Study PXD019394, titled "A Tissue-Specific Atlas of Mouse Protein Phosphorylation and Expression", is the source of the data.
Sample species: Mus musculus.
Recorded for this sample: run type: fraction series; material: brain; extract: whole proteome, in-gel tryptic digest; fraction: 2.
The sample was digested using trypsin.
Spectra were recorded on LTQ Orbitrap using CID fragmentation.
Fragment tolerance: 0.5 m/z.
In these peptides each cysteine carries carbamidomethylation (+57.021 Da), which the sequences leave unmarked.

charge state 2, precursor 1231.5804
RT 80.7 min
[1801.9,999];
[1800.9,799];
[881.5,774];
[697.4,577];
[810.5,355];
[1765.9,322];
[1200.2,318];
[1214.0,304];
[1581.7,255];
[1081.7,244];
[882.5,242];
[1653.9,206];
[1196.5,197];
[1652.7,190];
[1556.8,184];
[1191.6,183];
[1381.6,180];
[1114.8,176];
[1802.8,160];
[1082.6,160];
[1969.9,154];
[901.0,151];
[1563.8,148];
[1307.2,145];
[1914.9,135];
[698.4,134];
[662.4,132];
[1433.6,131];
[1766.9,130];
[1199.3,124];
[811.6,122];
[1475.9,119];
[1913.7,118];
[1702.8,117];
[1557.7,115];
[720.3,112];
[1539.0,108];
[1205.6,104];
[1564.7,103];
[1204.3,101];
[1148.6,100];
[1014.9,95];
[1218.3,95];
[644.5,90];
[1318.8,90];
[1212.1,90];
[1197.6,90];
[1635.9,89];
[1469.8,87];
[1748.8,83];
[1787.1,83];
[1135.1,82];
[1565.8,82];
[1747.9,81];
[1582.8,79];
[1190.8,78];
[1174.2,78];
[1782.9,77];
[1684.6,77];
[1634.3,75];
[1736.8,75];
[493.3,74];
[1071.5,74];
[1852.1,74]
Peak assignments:
493.3  y4
697.4  y6 +GF
810.5  y7 +L
881.5  y8 +A
1081.7  y10 +SI
1469.8  y13 +CLD
1556.8  y14 +S
1800.9  y16 +PM[Oxidation]
901.0  y16++
1071.5  y19++ +INL
1114.8  y20++ +S
662.4  b6
1381.6  b12
1581.7  b14 +SI
1652.7  b15 +A
1765.9  b16 +L
1969.9  b18 +GF
1782.9  y16-H2O
644.5  b6-H2O
1563.8  b14-H2O
1747.9  b16-H2O
698.4  y6 isotope
811.6  y7 isotope
882.5  y8 isotope
1082.6  y10 isotope
1557.7  y14 isotope
1582.8  b14 isotope
1653.9  b15 isotope
1766.9  b16 isotope
1801.9  y16 isotope
Match: SM[Oxidation]SINLPM[Oxidation]SCLDSIALGFNFGR (confidence 99%)
Mods: oxidation on M2 and oxidation on M8; Monoisotopic mass: 2461.1440 Da; Precursor mass error: +0.9 ppm; Intensity explained: 65%; Cleavages seen: 10 of 21; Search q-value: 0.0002; Source protein: Microtubule-associated protein 2 (Map2, P20357); Residues: 700-721; Taxon: Mus musculus; Observed mass: 2461.146 Da; Stretches of unproven order: S1-M2, I4-L6, P7-M8, C10-D12, S13-I14, G17-F18, N19-R22